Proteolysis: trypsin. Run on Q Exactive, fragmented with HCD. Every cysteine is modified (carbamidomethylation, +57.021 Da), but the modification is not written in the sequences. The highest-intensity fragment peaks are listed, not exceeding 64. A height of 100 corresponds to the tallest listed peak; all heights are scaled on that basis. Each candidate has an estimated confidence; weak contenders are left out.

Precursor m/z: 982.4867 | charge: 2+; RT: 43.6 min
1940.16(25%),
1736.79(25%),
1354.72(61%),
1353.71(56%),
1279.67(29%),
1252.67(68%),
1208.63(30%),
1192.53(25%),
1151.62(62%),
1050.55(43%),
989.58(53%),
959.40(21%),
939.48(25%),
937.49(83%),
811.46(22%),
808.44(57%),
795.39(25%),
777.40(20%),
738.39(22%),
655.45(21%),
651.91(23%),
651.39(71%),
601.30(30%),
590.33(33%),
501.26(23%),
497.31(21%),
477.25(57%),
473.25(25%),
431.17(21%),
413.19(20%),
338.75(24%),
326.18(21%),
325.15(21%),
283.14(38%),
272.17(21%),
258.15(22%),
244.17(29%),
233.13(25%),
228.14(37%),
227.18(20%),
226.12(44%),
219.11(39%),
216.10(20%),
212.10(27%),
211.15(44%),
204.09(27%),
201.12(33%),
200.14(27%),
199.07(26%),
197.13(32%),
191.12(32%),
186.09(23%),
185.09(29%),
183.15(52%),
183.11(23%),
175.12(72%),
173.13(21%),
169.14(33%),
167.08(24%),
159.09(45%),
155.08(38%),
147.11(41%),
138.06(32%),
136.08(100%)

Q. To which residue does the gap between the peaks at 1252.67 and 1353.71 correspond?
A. The gap comes to 101.04. The residue that fits is threonine (T), residue mass 101.05.

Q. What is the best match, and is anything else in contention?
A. FAGGDYTTTLEAFISASGR
Confidence: 99%

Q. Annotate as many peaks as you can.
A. 136.08 [Y immonium]; 175.12 [y1]; 186.09 [internal-AGG]; 191.12 [a2]; 216.10 [internal-ASG]; 219.11 [b2]; 477.25 [y5]; 590.33 [y6]; 808.44 [y8]; 937.49 [y9]; 1151.62 [y11]; 1252.67 [y12]; 1353.71 [y13]; 1354.72 [y13 iso1]

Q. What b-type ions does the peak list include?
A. b2.

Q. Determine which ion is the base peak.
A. m/z 136.08 is identified as Y immonium, representing the immonium ion of tyrosine.

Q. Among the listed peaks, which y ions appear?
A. y1, y5, y6, y8, y9, y11, y12 and y13.